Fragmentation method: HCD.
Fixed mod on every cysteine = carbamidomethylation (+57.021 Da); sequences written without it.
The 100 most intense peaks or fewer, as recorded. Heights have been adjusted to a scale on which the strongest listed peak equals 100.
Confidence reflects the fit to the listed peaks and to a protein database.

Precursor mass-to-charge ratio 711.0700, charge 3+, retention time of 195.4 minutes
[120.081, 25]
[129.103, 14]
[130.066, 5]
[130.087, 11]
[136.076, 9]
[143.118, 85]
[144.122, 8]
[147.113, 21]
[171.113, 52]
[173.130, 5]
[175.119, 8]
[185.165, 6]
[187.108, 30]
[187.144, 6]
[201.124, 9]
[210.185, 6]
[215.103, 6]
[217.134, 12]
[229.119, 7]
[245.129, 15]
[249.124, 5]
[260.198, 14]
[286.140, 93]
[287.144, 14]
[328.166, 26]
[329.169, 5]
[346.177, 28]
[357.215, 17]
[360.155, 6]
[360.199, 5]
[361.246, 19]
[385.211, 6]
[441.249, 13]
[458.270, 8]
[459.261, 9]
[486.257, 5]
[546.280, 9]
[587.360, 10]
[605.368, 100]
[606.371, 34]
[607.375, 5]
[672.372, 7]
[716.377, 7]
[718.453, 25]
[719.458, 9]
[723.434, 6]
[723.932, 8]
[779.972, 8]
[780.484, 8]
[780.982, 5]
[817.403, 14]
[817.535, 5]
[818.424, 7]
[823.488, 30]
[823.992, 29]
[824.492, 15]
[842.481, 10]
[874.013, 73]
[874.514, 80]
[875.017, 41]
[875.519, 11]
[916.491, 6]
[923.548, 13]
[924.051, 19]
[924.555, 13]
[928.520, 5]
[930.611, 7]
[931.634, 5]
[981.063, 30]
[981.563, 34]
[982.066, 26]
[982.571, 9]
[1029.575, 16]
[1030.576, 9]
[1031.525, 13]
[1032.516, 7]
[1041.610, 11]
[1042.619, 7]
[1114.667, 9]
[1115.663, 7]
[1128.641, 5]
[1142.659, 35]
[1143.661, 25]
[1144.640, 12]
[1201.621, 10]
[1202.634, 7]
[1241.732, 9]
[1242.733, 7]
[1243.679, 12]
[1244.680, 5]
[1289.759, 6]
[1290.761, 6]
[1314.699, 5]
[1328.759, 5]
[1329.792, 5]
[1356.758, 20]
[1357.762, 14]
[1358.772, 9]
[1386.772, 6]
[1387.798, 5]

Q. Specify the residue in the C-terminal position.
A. K, that is, lysine.

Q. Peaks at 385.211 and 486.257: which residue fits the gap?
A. For a gap of 101.046, the match is threonine (T), with residue mass 101.048.

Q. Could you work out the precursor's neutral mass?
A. 2130.188 Da = 3 × (m/z − 1.00728).

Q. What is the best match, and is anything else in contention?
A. GLDVTSLRPFDLVIPFTIK
Confidence: probable, 90%
Other candidates: none close

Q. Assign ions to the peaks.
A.
120.081 → Imm-F
129.103 → y1-H2O
130.087 → y1-NH3
143.118 → a2
144.122 → a2 isotope
147.113 → y1
171.113 → b2
173.130 → internal VT-CO
187.108 → internal DV-CO
201.124 → internal VT
215.103 → internal DV
217.134 → internal PF-CO
229.119 → internal LD
245.129 → internal PF
249.124 → internal FT
260.198 → y2
286.140 → b3
287.144 → b3 isotope
328.166 → internal PFT-H2O
329.169 → internal PFT-H2O isotope
346.177 → internal PFT
357.215 → a4
360.155 → internal PFD
361.246 → y3
385.211 → b4
458.270 → internal TSLR
459.261 → internal IPFT
486.257 → b5
587.360 → y5-H2O
605.368 → y5
606.371 → y5 isotope
607.375 → y5 2nd isotope
718.453 → y6
719.458 → y6 isotope
723.434 → y12^2+
723.932 → y12^2+ isotope
779.972 → y13^2+
823.488 → y14^2+
823.992 → y14^2+ isotope
824.492 → y14^2+ 2nd isotope
842.481 → b8
874.013 → y15^2+
874.514 → y15^2+ isotope
875.017 → y15^2+ 2nd isotope
875.519 → y15^2+ 3rd isotope
923.548 → y16^2+
924.051 → y16^2+ isotope
924.555 → y16^2+ 2nd isotope
930.611 → y8
981.063 → y17^2+
981.563 → y17^2+ isotope
982.066 → y17^2+ 2nd isotope
982.571 → y17^2+ 3rd isotope
1201.621 → b11
1202.634 → b11 isotope
1289.759 → y11
1290.761 → y11 isotope
1314.699 → b12